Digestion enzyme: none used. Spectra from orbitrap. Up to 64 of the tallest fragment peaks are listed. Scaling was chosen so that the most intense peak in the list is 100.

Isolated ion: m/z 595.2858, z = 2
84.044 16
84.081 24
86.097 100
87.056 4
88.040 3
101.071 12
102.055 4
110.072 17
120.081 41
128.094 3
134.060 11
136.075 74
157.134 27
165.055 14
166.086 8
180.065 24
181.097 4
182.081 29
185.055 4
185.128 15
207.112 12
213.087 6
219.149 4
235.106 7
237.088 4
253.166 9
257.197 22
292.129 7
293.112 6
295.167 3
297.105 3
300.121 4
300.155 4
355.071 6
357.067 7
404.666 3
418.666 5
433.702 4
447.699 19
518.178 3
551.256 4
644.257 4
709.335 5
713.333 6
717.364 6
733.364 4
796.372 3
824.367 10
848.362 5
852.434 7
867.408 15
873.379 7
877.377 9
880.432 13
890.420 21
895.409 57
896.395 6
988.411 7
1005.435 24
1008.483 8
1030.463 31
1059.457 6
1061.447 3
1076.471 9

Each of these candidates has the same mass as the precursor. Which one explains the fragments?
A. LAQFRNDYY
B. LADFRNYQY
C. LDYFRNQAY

Choose B, LADFRNYQY.

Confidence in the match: secure
Fragment annotation:
L/I immonium: 86.097
Y immonium: 136.075
F immonium: 120.081
y1: 182.081
a2: 157.134
y7: 1005.435
y6: 890.420
Q-NH3 immonium: 84.044
b2: 185.128
b7: 880.432
Q immonium: 101.071
y8: 1076.471
b8: 1008.483
y2-H2O: 292.129
y7-NH3: 988.411
y6-NH3: 873.379
a7: 852.434
b6: 717.364
y2-NH3: 293.112
y8-NH3: 1059.457
N immonium: 87.056
b3: 300.155
D immonium: 88.040